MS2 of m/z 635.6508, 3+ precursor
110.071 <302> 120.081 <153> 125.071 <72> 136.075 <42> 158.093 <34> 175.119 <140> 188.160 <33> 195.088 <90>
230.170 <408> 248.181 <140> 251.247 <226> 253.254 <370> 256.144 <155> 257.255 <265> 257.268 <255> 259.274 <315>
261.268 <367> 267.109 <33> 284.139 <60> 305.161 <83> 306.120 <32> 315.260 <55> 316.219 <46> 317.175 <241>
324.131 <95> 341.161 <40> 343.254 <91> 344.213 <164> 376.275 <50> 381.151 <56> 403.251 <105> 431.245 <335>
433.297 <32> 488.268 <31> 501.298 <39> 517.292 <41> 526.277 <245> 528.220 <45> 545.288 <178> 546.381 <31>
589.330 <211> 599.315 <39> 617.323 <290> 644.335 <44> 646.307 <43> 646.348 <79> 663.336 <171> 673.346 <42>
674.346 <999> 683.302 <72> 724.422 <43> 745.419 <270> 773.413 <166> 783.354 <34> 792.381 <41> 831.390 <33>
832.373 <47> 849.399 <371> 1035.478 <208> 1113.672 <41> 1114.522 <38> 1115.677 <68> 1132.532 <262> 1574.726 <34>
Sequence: [+229.1629]-NSWGVPWGEHGFFR
Confidence: confident
Other candidates: nothing close
Cleavages seen: 11 of 13; Protein match: cathepsin X (MGAL_10B028972, A0A8B6GVJ2); Protein positions: 256-269; Precursor neutral mass: 1903.931 Da; Stretches of unproven order: G11-F13
Labelled peaks:
110.071 <302> [H immonium] 120.081 <153> [F immonium] 125.071 <72> [none] 136.075 <42> [none] 158.093 <34> [y1-NH3] 175.119 <140> [y1] 188.160 <33> [none] 195.088 <90> [int(HG)]
230.170 <408> [whole tag] 248.181 <140> [none] 251.247 <226> [none] 253.254 <370> [none] 256.144 <155> [int(PW-CO)] 257.255 <265> [none] 257.268 <255> [none] 259.274 <315> [none]
261.268 <367> [none] 267.109 <33> [int(EH)] 284.139 <60> [int(PW)] 305.161 <83> [y2-NH3] 306.120 <32> [int(GEH-H2O)] 315.260 <55> [none] 316.219 <46> [a1] 317.175 <241> [none]
324.131 <95> [int(GEH)] 341.161 <40> [int(PWG)] 343.254 <91> [none] 344.213 <164> [b1] 376.275 <50> [none] 381.151 <56> [int(GEHG)] 403.251 <105> [a2] 431.245 <335> [b2]
433.297 <32> [none] 488.268 <31> [none] 501.298 <39> [none] 517.292 <41> [none] 526.277 <245> [y4] 528.220 <45> [none] 545.288 <178> [none] 546.381 <31> [none]
589.330 <211> [a3] 599.315 <39> [b3-H2O] 617.323 <290> [b3] 644.335 <44> [none] 646.307 <43> [y5-NH3] 646.348 <79> [a4] 663.336 <171> [y5] 673.346 <42> [none]
674.346 <999> [b4] 683.302 <72> [none] 724.422 <43> [none] 745.419 <270> [a5] 773.413 <166> [b5] 783.354 <34> [none] 792.381 <41> [y6] 831.390 <33> [y7-H2O]
832.373 <47> [y7-NH3] 849.399 <371> [y7] 1035.478 <208> [y8] 1113.672 <41> [none] 1114.522 <38> [y9-H2O] 1115.677 <68> [none] 1132.532 <262> [y9] 1574.726 <34> [none]

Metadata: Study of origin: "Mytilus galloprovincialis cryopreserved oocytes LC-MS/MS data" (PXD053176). Species sampled: Mytilus galloprovincialis. Sample conditions: material: oocytes; multiplexed conditions: seawater control, DMSO 1.5 M, ethylene glycol 1.5 M, each cryoprotectant with flash freezing or monitored slow freezing; fraction: 8. For digestion, trypsin was used. Spectrometer: LTQ Orbitrap Elite.